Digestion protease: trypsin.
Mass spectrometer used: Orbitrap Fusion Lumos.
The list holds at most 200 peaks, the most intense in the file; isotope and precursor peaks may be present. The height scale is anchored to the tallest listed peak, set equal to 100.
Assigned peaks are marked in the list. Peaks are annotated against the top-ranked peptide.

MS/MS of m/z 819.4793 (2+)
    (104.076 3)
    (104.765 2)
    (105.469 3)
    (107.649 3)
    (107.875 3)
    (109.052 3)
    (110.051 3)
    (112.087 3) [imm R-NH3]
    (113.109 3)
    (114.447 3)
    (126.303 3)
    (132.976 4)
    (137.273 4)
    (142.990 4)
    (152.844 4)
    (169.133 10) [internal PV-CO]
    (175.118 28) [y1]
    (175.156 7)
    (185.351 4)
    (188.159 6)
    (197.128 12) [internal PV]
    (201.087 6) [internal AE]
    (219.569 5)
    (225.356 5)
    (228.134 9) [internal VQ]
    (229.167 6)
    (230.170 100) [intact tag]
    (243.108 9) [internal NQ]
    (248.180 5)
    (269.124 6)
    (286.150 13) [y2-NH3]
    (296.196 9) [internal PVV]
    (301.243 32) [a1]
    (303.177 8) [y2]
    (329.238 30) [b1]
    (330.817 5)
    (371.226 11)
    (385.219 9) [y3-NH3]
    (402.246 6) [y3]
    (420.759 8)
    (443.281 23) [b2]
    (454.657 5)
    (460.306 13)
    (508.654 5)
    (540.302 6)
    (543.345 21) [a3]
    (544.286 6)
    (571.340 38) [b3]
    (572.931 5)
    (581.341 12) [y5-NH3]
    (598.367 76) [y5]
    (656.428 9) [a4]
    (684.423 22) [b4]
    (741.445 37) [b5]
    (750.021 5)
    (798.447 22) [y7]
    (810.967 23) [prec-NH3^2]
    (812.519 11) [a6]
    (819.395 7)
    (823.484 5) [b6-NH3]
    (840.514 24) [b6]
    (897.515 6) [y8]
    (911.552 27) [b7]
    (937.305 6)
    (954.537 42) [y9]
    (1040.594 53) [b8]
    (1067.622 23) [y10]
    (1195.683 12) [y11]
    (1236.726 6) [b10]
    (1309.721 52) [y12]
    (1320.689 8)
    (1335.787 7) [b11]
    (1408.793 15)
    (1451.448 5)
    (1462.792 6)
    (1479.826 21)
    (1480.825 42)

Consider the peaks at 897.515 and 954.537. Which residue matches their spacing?
The gap amounts to 57.022; the matching residue is glycine (G) at residue mass 57.021.

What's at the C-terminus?
Arginine, i.e. R.

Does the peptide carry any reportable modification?
Yes, the following: a TMT 6/10/11-plex tag on the N-terminus.

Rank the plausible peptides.
(tmt)-VNQLGVAEPVVQR
Estimated confidence: very high

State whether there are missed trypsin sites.
None present.

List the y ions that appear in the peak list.
y1, y2, y3, y5, y7, y8, y9, y10, y11 and y12.